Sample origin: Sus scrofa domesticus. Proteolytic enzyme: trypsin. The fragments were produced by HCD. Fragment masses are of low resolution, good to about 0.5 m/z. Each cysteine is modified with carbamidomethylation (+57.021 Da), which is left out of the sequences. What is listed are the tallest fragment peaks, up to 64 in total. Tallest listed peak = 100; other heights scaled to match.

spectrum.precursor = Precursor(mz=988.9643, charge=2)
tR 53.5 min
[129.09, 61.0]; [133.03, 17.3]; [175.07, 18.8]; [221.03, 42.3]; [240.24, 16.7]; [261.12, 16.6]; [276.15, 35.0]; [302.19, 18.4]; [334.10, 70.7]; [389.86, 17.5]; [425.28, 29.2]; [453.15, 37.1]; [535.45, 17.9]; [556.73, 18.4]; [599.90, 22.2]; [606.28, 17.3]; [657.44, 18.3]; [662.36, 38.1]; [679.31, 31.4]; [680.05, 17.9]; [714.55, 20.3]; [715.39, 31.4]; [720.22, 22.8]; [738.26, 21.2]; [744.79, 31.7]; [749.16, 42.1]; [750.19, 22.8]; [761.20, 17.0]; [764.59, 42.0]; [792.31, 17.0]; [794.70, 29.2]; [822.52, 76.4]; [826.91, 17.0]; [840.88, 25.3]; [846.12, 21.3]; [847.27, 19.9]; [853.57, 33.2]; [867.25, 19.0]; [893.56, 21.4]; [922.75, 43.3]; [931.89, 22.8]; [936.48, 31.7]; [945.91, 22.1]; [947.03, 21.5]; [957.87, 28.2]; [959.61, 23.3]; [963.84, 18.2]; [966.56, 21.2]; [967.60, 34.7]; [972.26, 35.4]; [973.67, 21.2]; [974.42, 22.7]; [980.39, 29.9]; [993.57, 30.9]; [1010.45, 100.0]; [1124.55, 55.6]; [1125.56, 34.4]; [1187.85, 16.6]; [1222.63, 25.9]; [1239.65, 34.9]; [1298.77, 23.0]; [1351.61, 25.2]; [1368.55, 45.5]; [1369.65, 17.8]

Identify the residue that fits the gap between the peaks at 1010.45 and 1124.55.
The distance between the peaks is 114.10, which fits the residue mass of asparagine (N), 114.04.

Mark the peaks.
  133.03 y(1)
  679.31 y(5)
  1010.45 y(8)
  1124.55 y(9)
  1239.65 y(10)
  1368.55 y(11)
  749.16 y(12)(2+)
  822.52 y(13)(2+)
  221.03 b(2)
  334.10 b(3)
  738.26 b(6)
  853.57 b(7)
  967.60 b(8)
  1298.77 b(11)
  1351.61 y(11)-17
  720.22 b(6)-18
  1125.56 y(9) isotope
  1369.65 y(11) isotope

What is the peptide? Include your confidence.
YGLFKEDNPYARFENN (98%)

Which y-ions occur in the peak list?
y1, y5, y8, y9, y10, y11, y12 and y13.